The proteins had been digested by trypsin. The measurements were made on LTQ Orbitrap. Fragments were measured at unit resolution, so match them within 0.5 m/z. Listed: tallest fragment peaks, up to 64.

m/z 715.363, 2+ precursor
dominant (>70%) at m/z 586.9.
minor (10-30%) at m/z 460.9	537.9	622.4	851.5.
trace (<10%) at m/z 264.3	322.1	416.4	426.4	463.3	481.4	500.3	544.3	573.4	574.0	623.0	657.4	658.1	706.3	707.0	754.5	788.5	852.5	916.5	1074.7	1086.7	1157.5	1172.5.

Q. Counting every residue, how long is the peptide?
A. It has 15 residues.

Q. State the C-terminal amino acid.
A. Arginine (R)

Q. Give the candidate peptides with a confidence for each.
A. VSAPGS[Phospho]PPLGAGLAR
Confidence: 0.99

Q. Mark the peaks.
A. y4 (416.4) | y10-H3PO4^2 (460.9) | b6-H3PO4 (481.4) | y12-H3PO4^2 (537.9) | y6 (544.3) | y13-H3PO4^2 (573.4) | y12^2 (586.9) | y13^2 (622.4) | y7 (657.4) | parent-H2O^2 (706.3) | y8 (754.5) | b9-H3PO4 (788.5) | y9 (851.5) | y9 iso1 (852.5) | b11-H3PO4 (916.5) | y12-H3PO4 (1074.7) | b13-H3PO4 (1086.7) | b14-H3PO4 (1157.5) | y12 (1172.5)

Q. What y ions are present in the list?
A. y4, y6, y7, y8, y9, y12 and y13.

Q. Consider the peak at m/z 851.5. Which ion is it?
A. What appears at m/z 851.5 is y9, namely the last 9 residues (PPLGAGLAR), charge 1+.